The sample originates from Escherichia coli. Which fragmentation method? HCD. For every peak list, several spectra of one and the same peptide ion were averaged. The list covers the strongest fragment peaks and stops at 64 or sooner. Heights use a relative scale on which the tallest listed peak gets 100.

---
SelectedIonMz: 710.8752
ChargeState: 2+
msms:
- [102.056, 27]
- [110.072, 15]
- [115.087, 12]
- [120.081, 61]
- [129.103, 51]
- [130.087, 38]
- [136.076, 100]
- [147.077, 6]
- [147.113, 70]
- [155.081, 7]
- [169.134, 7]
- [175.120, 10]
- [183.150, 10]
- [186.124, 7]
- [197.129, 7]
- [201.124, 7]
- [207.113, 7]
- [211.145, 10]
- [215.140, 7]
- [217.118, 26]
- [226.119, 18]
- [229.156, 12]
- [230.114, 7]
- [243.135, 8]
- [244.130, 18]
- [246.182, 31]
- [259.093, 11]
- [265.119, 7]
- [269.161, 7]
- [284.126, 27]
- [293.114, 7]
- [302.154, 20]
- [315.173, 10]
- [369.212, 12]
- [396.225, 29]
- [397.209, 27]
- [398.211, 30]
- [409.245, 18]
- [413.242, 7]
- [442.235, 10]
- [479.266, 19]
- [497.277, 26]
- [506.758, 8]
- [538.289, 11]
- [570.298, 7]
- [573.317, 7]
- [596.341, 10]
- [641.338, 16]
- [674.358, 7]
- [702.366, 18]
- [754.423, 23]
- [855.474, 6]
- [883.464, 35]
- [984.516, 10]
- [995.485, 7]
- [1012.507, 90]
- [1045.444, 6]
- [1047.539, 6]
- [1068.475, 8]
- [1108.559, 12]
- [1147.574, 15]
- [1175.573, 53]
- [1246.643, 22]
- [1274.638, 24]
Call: RLNGEALEEYVK, 99%
Chemical formula: C62H101N17O21
Share of listed intensity explained: 60%
Backbone bonds with an ion: 7 of 11
Order taken from the database: R1-E5
Ion assignments:
- 136.08: Y immonium
- 1012.51: b9
- 147.11: y1
- 1175.57: b10
- 129.10: y1-H2O
- 130.09: y1-NH3
- 883.46: b8
- 246.18: y2
- 102.06: E immonium
- 1274.64: b11
- 754.42: b7
- 1246.64: y11-H2O
- 409.25: y3
- 702.37: precursor-NH3(2+)
- 641.34: b6
- 1147.57: a10
- 229.16: y2-NH3
- 538.29: y4
- 259.09: EE internal
- 442.24: b8(2+)
- 984.52: a9
- 506.76: b9(2+)
- 243.14: LE internal
- 570.30: b5
- 995.49: b9-NH3
- 293.11: EY internal
- 215.14: LE-CO internal
- 265.12: EY-CO internal
- 855.47: a8